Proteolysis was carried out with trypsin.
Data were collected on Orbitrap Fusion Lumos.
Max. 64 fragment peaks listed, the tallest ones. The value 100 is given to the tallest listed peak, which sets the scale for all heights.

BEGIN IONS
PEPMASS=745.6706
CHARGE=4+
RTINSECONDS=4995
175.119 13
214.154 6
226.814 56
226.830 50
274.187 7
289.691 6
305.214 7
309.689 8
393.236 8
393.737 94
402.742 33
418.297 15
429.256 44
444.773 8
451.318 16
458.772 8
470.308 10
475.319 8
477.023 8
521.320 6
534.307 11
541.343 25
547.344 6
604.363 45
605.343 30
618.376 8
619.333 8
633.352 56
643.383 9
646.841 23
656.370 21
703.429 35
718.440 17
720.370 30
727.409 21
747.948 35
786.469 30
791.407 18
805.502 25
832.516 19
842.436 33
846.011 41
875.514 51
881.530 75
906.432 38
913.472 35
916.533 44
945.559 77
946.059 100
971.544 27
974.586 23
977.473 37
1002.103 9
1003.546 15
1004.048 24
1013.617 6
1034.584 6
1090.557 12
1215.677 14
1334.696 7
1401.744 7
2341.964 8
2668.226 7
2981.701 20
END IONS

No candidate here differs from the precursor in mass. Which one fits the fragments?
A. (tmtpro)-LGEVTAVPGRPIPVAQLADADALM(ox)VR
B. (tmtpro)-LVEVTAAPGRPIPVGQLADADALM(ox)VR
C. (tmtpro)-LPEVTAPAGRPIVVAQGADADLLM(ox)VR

A, (tmtpro)-LGEVTAVPGRPIPVAQLADADALM(ox)VR.

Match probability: 0.99
Annotation: 175.119 (y1), 274.187 (y2), 305.214 (intact tag), 418.297 (b1), 470.308 (y4-CH4SO), 475.319 (b2), 521.320 (PGRPI internal), 534.307 (y4), 541.343 (y5-CH4SO), 604.363 (b3), 605.343 (y5), 656.370 (y6-CH4SO), 703.429 (b4), 720.370 (y6), 727.409 (y7-CH4SO), 747.948 (b12^2+), 786.469 (b5-H2O), 791.407 (y7), 842.436 (y8-CH4SO), 846.011 (b14^2+), 875.514 (b6), 881.530 (b15^2+), 906.432 (y8), 913.472 (y9-CH4SO), 945.559 (b16^2+), 946.059 (b16^2+ iso1), 971.544 (y19-CH4SO^2+), 974.586 (b7), 977.473 (y9), 1002.103 (b17^2+), 1003.546 (y19^2+), 1004.048 (y19^2+ iso1), 1090.557 (y10)